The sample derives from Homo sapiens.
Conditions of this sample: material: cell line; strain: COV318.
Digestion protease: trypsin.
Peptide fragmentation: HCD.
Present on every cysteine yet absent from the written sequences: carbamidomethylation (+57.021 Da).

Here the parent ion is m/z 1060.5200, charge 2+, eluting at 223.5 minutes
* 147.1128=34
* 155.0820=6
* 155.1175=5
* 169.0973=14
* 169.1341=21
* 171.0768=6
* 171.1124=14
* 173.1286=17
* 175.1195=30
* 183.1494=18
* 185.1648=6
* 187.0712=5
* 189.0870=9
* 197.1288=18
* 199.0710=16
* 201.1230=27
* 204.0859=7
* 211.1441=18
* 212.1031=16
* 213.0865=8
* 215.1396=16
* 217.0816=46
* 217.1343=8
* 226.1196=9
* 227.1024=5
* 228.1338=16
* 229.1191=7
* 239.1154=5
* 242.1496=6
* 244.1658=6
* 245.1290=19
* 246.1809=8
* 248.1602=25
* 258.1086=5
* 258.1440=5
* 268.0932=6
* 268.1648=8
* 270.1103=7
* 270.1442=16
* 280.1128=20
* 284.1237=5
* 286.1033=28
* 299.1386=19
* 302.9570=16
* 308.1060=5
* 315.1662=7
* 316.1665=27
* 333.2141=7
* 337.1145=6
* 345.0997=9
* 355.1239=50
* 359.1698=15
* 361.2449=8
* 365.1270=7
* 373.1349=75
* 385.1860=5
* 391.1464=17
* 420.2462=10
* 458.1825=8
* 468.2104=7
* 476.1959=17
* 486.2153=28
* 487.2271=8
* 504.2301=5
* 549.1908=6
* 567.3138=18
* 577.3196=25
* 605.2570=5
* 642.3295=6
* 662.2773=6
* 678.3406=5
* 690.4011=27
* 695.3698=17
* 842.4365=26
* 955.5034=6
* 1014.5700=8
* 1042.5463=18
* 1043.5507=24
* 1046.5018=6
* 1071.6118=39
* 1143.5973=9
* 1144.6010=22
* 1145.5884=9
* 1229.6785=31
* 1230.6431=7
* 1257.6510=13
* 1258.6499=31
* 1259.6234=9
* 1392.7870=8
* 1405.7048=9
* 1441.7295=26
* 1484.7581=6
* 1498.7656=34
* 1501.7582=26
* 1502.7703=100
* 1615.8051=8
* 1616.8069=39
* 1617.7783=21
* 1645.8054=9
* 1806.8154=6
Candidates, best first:
  DTSSINPFN[Deamidated]TSLFQFSSVK: 65%
  DTSSINPFNTSLFQFSSVK with an M+1 precursor: 25%
  DTSSIN[Deamidated]PFNTSLFQFSSVK: 10%
Protein: DNA excision repair protein ERCC-6-like (ERCC6L, Q2NKX8) | Location: 1039-1057 | Precursor neutral mass: 2119.025 Da
What each peak is for the leading candidate: 147.1128 [y1] | 189.0870 [a2] | 199.0710 [b2-H2O] | 217.0816 [b2] | 246.1809 [y2] | 286.1033 [b3-H2O] | 315.1662 [internal SIN] | 333.2141 [y3] | 359.1698 [internal NPF] | 373.1349 [b4-H2O] | 391.1464 [b4] | 420.2462 [y4] | 486.2153 [b5-H2O] | 504.2301 [b5] | 567.3138 [y5] | 678.3406 [y6-NH3] | 695.3698 [y6] | 842.4365 [y7] | 1042.5463 [y9] | 1143.5973 [y10] | 1258.6499 [y11] | 1405.7048 [y12] | 1484.7581 [y13-H2O] | 1502.7703 [y13] | 1616.8069 [y14]